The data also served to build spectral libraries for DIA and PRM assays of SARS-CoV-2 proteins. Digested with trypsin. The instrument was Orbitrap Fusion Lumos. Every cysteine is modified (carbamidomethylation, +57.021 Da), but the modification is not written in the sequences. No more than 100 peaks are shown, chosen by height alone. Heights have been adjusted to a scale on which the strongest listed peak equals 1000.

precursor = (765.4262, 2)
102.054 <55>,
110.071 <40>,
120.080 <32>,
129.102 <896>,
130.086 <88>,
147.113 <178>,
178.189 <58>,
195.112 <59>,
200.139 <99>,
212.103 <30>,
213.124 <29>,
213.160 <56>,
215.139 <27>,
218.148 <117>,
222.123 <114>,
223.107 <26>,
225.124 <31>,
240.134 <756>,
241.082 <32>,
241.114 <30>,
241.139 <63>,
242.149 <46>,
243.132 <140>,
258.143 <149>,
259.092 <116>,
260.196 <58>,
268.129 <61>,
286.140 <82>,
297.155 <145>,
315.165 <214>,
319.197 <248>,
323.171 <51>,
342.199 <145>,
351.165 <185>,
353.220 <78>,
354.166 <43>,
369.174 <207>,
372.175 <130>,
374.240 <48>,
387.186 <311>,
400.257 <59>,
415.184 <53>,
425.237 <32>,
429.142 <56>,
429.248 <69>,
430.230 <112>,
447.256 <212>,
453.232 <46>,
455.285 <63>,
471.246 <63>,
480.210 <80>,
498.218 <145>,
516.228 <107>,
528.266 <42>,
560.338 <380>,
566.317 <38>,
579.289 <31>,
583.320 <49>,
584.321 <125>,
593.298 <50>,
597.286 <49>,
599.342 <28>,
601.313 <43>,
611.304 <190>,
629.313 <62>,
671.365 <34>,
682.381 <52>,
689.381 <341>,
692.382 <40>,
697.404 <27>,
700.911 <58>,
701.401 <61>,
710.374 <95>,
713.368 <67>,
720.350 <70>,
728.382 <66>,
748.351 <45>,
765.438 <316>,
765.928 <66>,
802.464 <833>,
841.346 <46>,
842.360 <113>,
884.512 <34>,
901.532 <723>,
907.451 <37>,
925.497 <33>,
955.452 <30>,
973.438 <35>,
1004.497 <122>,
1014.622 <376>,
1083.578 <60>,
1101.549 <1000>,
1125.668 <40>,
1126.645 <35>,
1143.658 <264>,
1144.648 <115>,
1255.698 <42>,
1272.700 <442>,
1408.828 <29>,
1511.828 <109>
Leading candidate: EKEELVLELQTAK
Probability: 99%
Modifications: none; Formula: C67H116N16O24; Share of listed intensity explained: 64%; Bonds covered: 11 of 12; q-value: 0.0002; Precursor neutral mass: 1528.838 Da; Residues the ladder does not order: E1-K2
Marked peaks:
y1: 147.11
y2: 218.15
y3: 319.20
y4: 447.26
y5: 560.34
y6: 689.38
y7: 802.46
y8: 901.53
y9: 1014.62
y10: 1143.66
y11: 1272.70
b2: 258.14
b3: 387.19
b4: 516.23
b5: 629.31
b6: 728.38
y1-H2O: 129.10
y1-NH3: 130.09
y2-H2O: 200.14
y4-H2O: 429.25
y4-NH3: 430.23
y6-H2O: 671.37
y8-NH3: 884.51
b2-H2O: 240.13
b3-H2O: 369.17
b4-H2O: 498.22
b5-H2O: 611.30
b6-H2O: 710.37
a1: 102.05
a5: 601.31
LV internal: 213.16
EL-CO internal: 215.14
EL-H2O internal: 225.12
EE-H2O internal: 241.08
LQ internal: 242.15
EL internal: 243.13
EE internal: 259.09
ELV internal: 342.20
EEL-H2O internal: 354.17
EEL internal: 372.18
ELVL internal: 455.29
EELV internal: 471.25
b2-H2O iso1: 241.14